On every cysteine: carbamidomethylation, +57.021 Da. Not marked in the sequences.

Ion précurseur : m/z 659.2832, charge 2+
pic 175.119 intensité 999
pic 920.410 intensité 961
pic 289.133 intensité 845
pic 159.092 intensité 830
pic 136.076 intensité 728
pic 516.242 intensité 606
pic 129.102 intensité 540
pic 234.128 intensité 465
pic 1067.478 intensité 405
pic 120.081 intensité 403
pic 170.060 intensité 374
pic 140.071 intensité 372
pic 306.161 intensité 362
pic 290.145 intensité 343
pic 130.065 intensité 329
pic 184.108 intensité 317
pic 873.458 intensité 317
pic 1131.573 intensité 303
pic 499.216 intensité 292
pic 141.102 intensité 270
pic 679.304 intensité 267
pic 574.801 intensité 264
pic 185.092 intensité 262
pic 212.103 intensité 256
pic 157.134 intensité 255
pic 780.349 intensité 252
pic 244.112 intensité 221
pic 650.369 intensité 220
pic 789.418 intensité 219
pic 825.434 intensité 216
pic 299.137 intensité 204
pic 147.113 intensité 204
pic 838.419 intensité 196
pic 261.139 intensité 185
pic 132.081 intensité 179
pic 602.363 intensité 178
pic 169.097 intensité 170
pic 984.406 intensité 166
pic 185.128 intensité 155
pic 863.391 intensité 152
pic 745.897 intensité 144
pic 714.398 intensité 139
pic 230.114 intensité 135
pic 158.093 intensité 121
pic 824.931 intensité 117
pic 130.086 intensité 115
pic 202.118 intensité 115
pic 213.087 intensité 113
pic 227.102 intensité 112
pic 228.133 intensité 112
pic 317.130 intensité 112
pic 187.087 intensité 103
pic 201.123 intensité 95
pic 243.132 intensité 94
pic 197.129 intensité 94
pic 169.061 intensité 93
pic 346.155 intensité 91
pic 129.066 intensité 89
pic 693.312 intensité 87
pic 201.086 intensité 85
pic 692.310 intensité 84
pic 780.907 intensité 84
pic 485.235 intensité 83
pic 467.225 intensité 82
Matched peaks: {"175.119": "y1 +R", "290.145": "y2 +D", "516.242": "y4 +PE", "679.304": "y5 +Y", "780.349": "y6 +T", "984.406": "y8 +GM(+15.99)", "158.093": "y1-NH3", "499.216": "y4-NH3", "863.391": "y7-CH4SO", "920.410": "y8-CH4SO", "1067.478": "y9-CH4SO", "306.161": "a2", "120.081": "immonium F", "136.076": "immonium Y", "159.092": "immonium W"}
Putative peptide: WFGM(+15.99)TYPEDR
P(correct): 99%
Could also be: none close
Chemical formula: C60H80N14O18S
Explained intensity: 41%
Protein match: Nucleotidyl transferase domain-containing protein (TDE_0603, Q73Q41)
Location: 274-283
Protein's organism: Treponema denticola
Order not fixed by the main ion series: W1-F2, G3-M4, P7-E8

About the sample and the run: The sample was sourced from Treponema denticola ATCC 35405. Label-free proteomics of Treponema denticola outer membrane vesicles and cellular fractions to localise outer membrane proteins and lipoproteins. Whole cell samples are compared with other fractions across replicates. Sample details: strain: ATCC 35405. Proteins were digested with trypsin. Measured on Q Exactive.